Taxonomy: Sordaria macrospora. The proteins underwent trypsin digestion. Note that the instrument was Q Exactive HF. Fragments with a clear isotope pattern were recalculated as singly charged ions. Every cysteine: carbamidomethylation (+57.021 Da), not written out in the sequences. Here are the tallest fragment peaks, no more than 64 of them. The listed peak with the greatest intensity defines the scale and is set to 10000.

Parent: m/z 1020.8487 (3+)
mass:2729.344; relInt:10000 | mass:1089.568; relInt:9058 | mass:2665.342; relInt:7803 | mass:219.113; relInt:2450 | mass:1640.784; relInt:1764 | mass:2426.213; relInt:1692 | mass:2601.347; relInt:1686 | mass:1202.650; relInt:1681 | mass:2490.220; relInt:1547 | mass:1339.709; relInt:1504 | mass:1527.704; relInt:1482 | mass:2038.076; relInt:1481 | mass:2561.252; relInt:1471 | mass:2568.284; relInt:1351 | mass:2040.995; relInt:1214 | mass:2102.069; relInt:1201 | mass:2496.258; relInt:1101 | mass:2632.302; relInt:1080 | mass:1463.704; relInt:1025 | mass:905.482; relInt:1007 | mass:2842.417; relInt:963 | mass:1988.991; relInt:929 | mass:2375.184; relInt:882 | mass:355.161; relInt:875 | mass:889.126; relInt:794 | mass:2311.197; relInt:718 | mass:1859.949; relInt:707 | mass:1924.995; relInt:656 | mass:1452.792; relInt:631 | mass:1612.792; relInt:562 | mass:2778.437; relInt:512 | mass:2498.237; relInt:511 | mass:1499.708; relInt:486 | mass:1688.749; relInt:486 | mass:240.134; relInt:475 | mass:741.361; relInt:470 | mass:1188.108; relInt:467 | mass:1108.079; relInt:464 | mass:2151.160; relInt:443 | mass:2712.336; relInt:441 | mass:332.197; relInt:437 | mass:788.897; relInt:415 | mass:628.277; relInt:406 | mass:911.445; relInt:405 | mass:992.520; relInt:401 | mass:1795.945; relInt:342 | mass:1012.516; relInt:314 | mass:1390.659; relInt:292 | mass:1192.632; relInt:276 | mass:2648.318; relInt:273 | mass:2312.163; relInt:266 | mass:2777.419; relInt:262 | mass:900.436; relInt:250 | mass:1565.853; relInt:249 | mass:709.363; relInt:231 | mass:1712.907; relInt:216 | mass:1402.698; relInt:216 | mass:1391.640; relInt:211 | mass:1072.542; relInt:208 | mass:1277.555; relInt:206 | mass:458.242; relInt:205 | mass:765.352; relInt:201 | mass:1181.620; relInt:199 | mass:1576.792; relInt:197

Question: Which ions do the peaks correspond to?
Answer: 219.113 [b2], 240.134 [internal PAA], 332.197 [b3], 355.161 [internal PAAD], 628.277 [internal PAADCL], 709.363 [y6], 905.482 [y8], 992.520 [y9], 1072.542 [b10], 1089.568 [y10], 1108.079 [y19++], 1188.108 [y20++], 1202.650 [y11], 1339.709 [y12], 1452.792 [y13], 1712.907 [y15], 1795.945 [y16-CH4SO], 1859.949 [y16], 1924.995 [y17-CH4SO], 1988.991 [y17], 2038.076 [y18-CH4SO], 2102.069 [y18], 2151.160 [y19-CH4SO], 2311.197 [y20-CH4SO], 2375.184 [y20], 2426.213 [y21-CH4SO], 2490.220 [y21], 2561.252 [y22], 2568.284 [y23-CH4SO], 2632.302 [y23], 2665.342 [y24-CH4SO], 2712.336 [y24-NH3], 2729.344 [y24], 2778.437 [y25-CH4SO], 2842.417 [y25]

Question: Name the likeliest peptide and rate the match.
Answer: AFLPAADCLLEM[Oxidation]M[Oxidation]ILHLPSPVTAQAYR - high, 99%

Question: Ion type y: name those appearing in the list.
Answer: y6, y8, y9, y10, y11, y12, y13, y15, y16, y17, y18, y19, y20, y21, y22, y23, y24 and y25.

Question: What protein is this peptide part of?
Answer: Elongation factor 2 (SMACR_00852, A0A8S9A7J5), residues 327 to 353.

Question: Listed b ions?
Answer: b2, b3 and b10.

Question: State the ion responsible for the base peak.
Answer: The peak at m/z 2729.344 belongs to y24, i.e. the last 24 residues (PAADCLLEMMILHLPSPVTAQAYR), charge 1+.